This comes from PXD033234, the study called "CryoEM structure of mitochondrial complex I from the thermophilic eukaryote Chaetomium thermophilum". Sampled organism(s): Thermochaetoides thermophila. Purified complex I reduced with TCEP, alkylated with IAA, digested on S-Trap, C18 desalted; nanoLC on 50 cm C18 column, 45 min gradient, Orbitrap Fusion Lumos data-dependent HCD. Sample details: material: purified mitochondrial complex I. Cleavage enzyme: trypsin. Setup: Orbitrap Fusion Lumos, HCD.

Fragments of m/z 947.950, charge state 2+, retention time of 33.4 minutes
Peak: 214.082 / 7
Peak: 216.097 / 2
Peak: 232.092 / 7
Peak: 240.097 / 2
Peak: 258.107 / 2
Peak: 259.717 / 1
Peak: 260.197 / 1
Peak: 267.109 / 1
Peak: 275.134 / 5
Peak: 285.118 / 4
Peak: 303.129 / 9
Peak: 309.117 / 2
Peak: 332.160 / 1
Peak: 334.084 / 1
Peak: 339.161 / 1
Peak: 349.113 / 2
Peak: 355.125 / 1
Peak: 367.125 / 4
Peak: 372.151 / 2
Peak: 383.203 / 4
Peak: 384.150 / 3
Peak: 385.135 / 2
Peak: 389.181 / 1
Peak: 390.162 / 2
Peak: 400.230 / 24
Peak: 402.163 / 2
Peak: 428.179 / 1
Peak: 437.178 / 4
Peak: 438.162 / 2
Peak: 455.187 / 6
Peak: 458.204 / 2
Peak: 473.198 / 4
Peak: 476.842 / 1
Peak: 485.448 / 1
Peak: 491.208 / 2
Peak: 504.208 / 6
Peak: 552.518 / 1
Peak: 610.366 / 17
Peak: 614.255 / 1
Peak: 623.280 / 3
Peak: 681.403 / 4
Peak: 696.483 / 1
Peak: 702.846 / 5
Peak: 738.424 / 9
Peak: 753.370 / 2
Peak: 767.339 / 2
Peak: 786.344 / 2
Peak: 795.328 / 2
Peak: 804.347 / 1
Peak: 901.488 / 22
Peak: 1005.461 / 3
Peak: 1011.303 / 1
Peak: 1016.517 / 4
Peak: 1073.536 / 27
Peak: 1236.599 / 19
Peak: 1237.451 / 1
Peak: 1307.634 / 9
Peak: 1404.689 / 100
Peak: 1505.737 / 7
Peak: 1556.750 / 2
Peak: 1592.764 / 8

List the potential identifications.
SSGASTPAYGDYGAPIPQR
Estimated probability: 99%
Other contenders: none found

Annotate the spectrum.
214.082 b3-H2O, 216.097 internal SGA, 232.092 b3, 275.134 a4, 285.118 b4-H2O, 303.129 b4, 332.160 internal PAY, 372.151 b5-H2O, 383.203 y3-NH3, 389.181 internal PAYG, 390.162 b5, 400.230 y3, 473.198 b6-H2O, 491.208 b6, 504.208 internal PAYGD, 610.366 y5, 681.403 y6, 702.846 y13^2, 738.424 y7, 753.370 y14^2, 804.347 b9-H2O, 901.488 y8, 1016.517 y9, 1073.536 y10, 1236.599 y11, 1307.634 y12, 1404.689 y13, 1505.737 y14, 1592.764 y15